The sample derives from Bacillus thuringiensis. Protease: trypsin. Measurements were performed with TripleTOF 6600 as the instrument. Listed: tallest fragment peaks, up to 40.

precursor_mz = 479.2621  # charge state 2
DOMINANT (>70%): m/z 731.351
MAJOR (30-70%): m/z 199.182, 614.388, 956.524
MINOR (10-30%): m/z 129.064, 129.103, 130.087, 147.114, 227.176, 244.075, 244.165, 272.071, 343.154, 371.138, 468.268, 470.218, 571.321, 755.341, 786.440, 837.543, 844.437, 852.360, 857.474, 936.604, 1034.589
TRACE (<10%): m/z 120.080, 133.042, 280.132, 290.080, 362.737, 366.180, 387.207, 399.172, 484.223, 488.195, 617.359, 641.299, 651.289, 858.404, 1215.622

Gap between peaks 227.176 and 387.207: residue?
A gap of 160.031 fits cysteine (C) with carbamidomethylation, residue mass 160.031.

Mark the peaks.
147.114 is y1 +K, 244.165 is y2 +P, 571.321 is y7, 731.351 is y8 +C(+57.02), 366.180 is y8^2, 844.437 is y9 +L, 227.176 is b2 +IL, 387.207 is b3 +C(+57.02), 129.103 is y1-18, 130.087 is y1-17, 199.182 is a2, 133.042 is immonium C(cam)

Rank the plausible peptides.
ILC(+57.02)GGAAAPK
Estimated confidence: secure, 99%

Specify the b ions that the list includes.
b2 and b3.

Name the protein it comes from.
Fatty-acid--CoA ligase (CN495_05920, A0A9X6ZN44), residues 296 to 305; the same sequence is also encoded elsewhere (other genes: 21).

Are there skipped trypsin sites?
Count: 0.

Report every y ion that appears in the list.
y1, y2, y7, y8 and y9.